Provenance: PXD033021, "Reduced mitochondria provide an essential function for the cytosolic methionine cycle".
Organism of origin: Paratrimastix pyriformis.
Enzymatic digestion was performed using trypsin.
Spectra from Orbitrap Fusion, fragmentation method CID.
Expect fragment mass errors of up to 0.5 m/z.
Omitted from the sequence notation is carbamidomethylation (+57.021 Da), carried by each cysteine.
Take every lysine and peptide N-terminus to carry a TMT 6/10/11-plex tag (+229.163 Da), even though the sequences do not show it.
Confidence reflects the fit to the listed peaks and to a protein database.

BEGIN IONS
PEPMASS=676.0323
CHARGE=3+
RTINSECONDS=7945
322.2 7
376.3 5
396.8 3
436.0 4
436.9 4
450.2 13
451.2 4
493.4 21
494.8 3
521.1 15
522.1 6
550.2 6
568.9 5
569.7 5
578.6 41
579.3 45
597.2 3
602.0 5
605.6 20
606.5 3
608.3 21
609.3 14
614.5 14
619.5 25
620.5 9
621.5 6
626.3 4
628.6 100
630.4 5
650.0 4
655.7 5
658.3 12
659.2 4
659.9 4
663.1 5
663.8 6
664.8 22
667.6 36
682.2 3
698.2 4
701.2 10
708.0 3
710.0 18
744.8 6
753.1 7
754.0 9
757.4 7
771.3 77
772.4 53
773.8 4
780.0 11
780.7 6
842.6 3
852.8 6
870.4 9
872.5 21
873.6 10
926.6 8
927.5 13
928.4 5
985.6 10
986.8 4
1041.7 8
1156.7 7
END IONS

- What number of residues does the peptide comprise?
  A total of 16 residues.

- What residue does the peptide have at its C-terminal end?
  Arginine, symbol R.

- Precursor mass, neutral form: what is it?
  2025.075 Da, which is the difference m/z − 1.00728 multiplied by 3.

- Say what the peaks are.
  - y2, 322.2
- y3, 450.2
- y3 M+1, 451.2
- b7^2, 493.4
- y9^2 or y4, 521.1
- b9^2, 579.3
- y5, 608.3
- b10-18^2, 619.5
- b10^2, 628.6
- a4, 630.4
- b4, 658.3
- b4 M+1, 659.2
- b11^2, 710.0
- b5, 757.4
- y6, 771.3
- b13-18^2, 780.0
- y7, 870.4
- b6, 872.5
- b6 M+1, 873.6
- b15^2, 926.6
- y8, 927.5
- y8 M+1, 928.4
- b7, 985.6
- b7 M+1, 986.8
- b9, 1156.7

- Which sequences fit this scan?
    TVLDVDLNGVYSAQFR [very strong]

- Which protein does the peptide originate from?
  Dolichyl-diphosphooligosaccharide--protein glycosyltransferase 48 kDa subunit (PAPYR_4005, A0ABQ8UM99), residues 323 to 338.

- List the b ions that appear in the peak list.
  b4, b5, b6, b7, b9, b10, b11 and b15.

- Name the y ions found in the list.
  y2, y3, y5, y6, y7 and y8.

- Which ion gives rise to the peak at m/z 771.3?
  The peak at m/z 771.3 is assigned to y6, which represents the last 6 residues (YSAQFR), charge 1+.